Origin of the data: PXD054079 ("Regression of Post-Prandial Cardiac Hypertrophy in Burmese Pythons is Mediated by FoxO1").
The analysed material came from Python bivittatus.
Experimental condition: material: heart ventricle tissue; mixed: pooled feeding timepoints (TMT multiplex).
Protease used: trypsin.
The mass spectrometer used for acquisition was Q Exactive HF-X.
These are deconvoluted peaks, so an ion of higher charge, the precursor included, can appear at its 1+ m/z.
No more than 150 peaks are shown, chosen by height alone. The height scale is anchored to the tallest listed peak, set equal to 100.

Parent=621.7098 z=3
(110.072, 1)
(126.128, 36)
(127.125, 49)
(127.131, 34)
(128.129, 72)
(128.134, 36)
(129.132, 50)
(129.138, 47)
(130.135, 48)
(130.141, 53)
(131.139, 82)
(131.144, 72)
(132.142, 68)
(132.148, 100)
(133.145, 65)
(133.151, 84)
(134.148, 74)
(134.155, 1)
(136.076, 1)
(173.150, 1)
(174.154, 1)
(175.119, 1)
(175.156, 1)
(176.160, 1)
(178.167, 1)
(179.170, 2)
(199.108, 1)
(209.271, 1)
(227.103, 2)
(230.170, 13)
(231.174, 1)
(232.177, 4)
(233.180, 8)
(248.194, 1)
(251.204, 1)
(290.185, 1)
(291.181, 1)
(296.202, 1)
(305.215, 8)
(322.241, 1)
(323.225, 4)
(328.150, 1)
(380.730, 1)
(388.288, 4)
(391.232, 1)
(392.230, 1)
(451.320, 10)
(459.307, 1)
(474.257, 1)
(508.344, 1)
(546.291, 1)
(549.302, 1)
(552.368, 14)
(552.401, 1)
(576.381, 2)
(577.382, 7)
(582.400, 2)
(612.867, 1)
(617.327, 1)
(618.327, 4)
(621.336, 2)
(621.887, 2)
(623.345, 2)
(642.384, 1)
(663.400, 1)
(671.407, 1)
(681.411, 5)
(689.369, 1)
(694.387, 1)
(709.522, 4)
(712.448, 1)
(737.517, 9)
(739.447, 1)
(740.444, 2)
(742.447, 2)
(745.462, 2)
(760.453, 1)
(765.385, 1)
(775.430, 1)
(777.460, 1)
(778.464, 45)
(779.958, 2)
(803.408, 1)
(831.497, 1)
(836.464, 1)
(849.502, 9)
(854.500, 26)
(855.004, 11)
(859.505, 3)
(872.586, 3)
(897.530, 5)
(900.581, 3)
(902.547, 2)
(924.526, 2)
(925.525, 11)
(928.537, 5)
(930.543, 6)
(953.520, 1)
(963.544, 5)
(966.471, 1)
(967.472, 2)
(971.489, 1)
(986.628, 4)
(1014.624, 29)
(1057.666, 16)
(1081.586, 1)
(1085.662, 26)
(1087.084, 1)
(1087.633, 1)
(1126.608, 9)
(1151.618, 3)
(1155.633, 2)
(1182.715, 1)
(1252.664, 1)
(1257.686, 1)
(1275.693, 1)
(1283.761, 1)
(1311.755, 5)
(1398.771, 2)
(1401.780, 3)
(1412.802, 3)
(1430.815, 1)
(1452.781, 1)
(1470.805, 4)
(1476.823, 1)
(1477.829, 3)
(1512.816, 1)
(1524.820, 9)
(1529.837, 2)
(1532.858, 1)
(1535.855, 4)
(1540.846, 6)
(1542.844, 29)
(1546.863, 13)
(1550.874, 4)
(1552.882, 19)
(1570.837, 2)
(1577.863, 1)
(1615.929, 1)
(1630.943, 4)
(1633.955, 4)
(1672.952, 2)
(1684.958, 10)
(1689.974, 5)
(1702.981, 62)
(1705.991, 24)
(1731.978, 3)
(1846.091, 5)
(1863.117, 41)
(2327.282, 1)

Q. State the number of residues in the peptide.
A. 8 residues in total.

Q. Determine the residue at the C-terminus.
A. K, lysine.

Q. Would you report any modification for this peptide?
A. Yep: a TMTpro tag on the N-terminus, a TMTpro tag on K1 and a TMTpro tag on K8.

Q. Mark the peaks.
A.
451.320 y1+
552.368 y2+
681.411 y3+
778.464 y4+
849.502 y5+
963.544 y6+
1126.608 y7+
737.517 b1+
900.581 b2+
1014.624 b3+
1085.662 b4+
1182.715 b5+
1311.755 b6+
1412.802 b7+
663.400 y3-H2O+
760.453 y4-H2O+
380.730 y4-H2O++
831.497 y5-H2O+
709.522 a1+
872.586 a2+
986.628 a3+
1057.666 a4+
1283.761 a6+
1863.117 parent+
328.150 int. PET
136.076 Y immonium
305.215 intact tag
126.128 tag reporter
127.125 tag reporter
127.131 tag reporter
128.129 tag reporter
128.134 tag reporter
129.132 tag reporter
129.138 tag reporter
130.135 tag reporter
130.141 tag reporter
131.139 tag reporter
131.144 tag reporter
132.142 tag reporter
132.148 tag reporter
133.145 tag reporter
133.151 tag reporter
134.148 tag reporter
134.155 tag reporter

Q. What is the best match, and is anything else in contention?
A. (tmtpro)-K(tmtpro)YNAPETK(tmtpro)
Probability correct: 99%
Not ruled out: nothing close

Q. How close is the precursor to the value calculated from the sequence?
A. Using the theoretical m/z of 621.7101, one obtains an error of -0.4 ppm.

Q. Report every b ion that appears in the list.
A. b1, b2, b3, b4, b5, b6 and b7.

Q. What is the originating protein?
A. Large ribosomal subunit protein eL6 (RPL6, A0A9F2WCZ2), residues 43 to 50.